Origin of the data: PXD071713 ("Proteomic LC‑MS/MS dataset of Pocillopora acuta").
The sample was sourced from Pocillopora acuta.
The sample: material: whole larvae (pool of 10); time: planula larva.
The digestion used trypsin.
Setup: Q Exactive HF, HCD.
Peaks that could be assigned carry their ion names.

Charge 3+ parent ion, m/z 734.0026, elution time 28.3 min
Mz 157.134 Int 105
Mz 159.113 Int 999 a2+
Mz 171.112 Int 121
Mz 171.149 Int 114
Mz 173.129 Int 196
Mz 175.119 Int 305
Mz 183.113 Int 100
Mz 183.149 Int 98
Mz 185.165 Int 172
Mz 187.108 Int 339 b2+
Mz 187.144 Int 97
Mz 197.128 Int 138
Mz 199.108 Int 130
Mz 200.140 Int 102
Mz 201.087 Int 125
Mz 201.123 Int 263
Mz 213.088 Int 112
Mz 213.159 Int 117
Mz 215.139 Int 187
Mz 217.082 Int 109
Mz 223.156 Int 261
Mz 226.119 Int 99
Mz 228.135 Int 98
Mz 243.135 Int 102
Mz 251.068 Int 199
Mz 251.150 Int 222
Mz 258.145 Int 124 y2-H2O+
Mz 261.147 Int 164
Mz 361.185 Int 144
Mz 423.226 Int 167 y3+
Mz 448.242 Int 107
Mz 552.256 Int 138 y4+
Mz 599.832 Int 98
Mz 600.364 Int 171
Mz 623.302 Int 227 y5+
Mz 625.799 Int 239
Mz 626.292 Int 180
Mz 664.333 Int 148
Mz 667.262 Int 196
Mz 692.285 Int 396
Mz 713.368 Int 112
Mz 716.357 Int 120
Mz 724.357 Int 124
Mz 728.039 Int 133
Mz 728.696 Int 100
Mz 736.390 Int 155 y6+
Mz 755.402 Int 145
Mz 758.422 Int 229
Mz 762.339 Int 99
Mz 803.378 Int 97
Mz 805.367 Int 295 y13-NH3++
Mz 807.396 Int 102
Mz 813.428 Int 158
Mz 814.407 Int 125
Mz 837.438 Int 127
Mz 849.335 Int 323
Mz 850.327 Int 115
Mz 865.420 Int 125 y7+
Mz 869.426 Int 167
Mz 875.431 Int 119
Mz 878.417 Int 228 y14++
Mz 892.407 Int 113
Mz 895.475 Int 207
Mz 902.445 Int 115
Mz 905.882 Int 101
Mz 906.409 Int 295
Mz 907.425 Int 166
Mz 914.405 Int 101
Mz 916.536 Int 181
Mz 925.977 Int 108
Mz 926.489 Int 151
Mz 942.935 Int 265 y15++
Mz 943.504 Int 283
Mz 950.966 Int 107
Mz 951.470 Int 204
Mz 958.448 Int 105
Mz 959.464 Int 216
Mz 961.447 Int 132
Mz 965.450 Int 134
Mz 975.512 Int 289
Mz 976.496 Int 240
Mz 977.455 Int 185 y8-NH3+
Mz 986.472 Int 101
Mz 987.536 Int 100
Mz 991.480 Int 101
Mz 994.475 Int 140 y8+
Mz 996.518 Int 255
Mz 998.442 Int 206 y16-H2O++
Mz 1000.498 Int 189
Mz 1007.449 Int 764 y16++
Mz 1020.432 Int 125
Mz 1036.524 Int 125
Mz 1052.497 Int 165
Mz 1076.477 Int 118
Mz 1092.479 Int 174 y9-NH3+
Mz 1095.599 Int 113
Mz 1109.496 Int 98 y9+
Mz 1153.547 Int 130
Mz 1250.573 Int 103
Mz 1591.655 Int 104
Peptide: SVEEERPYTDEELAEFEK
ID confidence: 0.99
Other candidates: n/a
PTMs: none; Calculated monoisotopic mass: 2198.9855 Da; Mass error: +0.2 ppm; Share of listed intensity explained: 27%; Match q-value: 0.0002; Measured neutral mass: 2198.986 Da; Order not fixed by the main ion series: S1-V2, E5-T9, F16-K18